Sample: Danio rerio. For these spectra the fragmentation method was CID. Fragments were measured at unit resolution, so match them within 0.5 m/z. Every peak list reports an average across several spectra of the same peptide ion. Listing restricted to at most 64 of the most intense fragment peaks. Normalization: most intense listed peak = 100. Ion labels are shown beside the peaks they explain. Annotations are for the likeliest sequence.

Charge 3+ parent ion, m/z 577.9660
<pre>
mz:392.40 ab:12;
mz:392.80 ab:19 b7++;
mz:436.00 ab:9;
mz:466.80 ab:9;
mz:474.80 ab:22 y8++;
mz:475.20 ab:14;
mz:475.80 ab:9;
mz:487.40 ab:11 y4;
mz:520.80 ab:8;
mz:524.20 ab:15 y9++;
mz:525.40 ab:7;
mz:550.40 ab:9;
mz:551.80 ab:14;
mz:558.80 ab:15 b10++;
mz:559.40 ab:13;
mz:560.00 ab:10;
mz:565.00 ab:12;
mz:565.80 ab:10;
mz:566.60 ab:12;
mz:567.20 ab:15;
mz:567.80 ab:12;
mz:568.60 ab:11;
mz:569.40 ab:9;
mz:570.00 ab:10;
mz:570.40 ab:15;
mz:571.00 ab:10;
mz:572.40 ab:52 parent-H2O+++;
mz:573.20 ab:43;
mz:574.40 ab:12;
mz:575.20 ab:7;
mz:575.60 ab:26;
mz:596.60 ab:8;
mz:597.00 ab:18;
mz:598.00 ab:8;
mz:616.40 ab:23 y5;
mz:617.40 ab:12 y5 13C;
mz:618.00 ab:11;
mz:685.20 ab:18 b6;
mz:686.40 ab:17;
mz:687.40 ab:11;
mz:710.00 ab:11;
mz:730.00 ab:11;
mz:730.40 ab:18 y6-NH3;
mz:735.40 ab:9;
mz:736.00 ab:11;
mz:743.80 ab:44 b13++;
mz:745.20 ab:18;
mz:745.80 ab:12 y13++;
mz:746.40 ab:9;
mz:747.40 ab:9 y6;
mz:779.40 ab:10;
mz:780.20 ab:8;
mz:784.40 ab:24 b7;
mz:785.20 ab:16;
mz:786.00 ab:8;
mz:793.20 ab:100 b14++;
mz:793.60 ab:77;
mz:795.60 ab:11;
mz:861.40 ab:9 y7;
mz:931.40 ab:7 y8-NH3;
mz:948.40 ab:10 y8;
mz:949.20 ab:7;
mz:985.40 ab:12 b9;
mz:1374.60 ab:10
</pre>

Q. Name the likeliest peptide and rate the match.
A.
#1 LELDDVVSNMEQIVK (firm, 99%)

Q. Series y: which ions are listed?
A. y4, y5, y6, y7, y8, y9 and y13.

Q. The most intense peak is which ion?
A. The signal at m/z 793.20 corresponds to b14++, namely the first 14 residues (LELDDVVSNMEQIV), charge 2+.

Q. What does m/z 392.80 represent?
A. At m/z 392.80 the ion is b7++, which denotes the first 7 residues (LELDDVV), charge 2+.